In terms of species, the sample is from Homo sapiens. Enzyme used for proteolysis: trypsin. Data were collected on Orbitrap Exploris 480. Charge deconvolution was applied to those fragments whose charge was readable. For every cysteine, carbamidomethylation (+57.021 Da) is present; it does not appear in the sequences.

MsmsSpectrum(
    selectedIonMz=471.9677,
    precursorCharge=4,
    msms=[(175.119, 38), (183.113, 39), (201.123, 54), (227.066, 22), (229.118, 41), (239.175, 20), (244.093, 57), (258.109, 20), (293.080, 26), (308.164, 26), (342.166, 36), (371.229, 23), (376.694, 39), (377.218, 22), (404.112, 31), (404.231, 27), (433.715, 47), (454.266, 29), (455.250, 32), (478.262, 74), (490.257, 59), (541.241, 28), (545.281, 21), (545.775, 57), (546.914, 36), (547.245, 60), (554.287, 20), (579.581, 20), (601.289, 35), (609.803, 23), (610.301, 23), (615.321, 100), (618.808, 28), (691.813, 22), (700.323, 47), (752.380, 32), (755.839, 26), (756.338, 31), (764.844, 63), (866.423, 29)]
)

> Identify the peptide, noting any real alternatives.
LDQEM[Dioxidation]EQLNHHTTTR - 90%

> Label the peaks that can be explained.
175.119 [y1], 201.123 [a2], 229.118 [b2], 244.093 [int(DQ)], 258.109 [int(QE)], 293.080 [int(EM[Dioxidation])], 308.164 [y5^2], 376.694 [y6^2], 377.218 [y3], 433.715 [y7^2], 478.262 [y4], 490.257 [y8^2], 545.281 [y9-H2O^2], 545.775 [y9-NH3^2], 554.287 [y9^2], 609.803 [y10-H2O^2], 610.301 [y10-H2O^2+i], 615.321 [y5], 618.808 [y10^2], 691.813 [y11-NH3^2], 700.323 [y11^2], 752.380 [y6], 755.839 [y12-H2O^2], 756.338 [y12-NH3^2], 764.844 [y12^2], 866.423 [y7]

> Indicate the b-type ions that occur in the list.
b2.